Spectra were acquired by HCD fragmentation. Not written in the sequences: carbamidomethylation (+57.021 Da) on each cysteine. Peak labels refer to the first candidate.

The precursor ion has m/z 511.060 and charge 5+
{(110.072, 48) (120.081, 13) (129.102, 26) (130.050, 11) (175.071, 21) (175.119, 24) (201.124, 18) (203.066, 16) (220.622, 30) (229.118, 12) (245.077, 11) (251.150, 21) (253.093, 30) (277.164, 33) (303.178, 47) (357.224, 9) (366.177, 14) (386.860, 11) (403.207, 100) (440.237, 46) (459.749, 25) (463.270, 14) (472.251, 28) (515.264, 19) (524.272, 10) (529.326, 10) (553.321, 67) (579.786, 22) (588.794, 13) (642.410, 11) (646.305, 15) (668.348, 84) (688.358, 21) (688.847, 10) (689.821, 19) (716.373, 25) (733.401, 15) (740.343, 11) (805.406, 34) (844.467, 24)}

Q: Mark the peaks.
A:
175.119 y1
303.178 y2
440.237 y3
220.622 y3++
553.321 y4
277.164 y4++
668.348 y5
805.406 y6
403.207 y6++
459.749 y7++
524.272 y8++
588.794 y9++
646.305 y10++
689.821 y11++
740.343 y12++
203.066 b2
472.251 b4
716.373 b6
844.467 b7
515.264 y8-H2O++
579.786 y9-H2O++
463.270 b8-H2O++
175.071 a2
201.124 int. SI
229.118 int. VE
245.077 int. DE
251.150 int. IH
253.093 int. HD
357.224 int. SIR
366.177 int. IHD
529.326 int. RPFK
110.072 Imm-H
120.081 Imm-F

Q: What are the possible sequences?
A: DSIRPFKVETSDEEIHDLHQR (90%)

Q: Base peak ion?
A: At m/z 403.207 the ion is y6++, which denotes the last 6 residues (HDLHQR), charge 2+.

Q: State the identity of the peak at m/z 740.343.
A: The ion y12++ gives the peak at m/z 740.343; it corresponds to the last 12 residues (TSDEEIHDLHQR), charge 2+.

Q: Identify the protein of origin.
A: Epoxide hydrolase 1 (EPHX1, P07099), residues 46 to 66.

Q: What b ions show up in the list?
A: b2, b4, b6 and b7.